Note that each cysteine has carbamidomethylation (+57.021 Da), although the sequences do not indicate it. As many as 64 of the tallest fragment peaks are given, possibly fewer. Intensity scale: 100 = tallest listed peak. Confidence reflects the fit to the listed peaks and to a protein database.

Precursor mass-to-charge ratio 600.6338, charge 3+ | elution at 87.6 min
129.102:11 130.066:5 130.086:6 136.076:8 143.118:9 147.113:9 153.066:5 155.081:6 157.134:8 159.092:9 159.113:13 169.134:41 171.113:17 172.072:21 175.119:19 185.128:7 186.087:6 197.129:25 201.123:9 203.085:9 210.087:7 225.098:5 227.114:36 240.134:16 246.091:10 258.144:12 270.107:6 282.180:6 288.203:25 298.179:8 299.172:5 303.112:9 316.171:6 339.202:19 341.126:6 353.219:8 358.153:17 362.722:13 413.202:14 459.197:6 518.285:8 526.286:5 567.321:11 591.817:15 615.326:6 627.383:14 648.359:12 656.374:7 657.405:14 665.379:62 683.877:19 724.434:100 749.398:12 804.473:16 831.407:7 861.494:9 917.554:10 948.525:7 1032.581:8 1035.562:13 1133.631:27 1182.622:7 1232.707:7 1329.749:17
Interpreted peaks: 172.072 = b3 | 175.119 = y1 | 246.091 = GGM internal | 288.203 = y2 | 303.112 = b4 | 316.171 = MAL internal | 362.722 = y6 2+ | 459.197 = FSSH internal | 518.285 = y9 2+ | 591.817 = y10 2+ | 627.383 = y5 | 648.359 = y11 2+ | 683.877 = y12 2+ | 724.434 = y6 | 749.398 = y13 2+ | 861.494 = y7 | 948.525 = y8 | 1035.562 = y9 | 1182.622 = y10
Ranked matches: {"GGGMMALFSSHPPLELR": "99%"}
Precursor mass error: -3.5 ppm
Matched intensity: 37%
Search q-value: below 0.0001
From protein: Protease HtpX homolog (htpX, Q1DEU3)
Organism: Myxococcus xanthus
Precursor neutral mass: 1798.880 Da
Residues the ladder does not order: P13-E15
Likely also present: LGLSVPVTDLFGRPTVK, 3+, precursor 600.35. Ions: 147.113 = y1 | 171.113 = b2 | 657.405 = y6 | 804.473 = y7 | 917.554 = y8 | 1032.581 = y9 | 1133.631 = y10 | 1232.707 = y11 | 1329.749 = y12

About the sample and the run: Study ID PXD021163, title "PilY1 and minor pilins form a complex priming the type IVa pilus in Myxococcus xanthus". The biological source of the sample is Myxococcus xanthus DK 1622. The sample: strain: DK1622 derivative. Protease: trypsin. The data come from Q Exactive.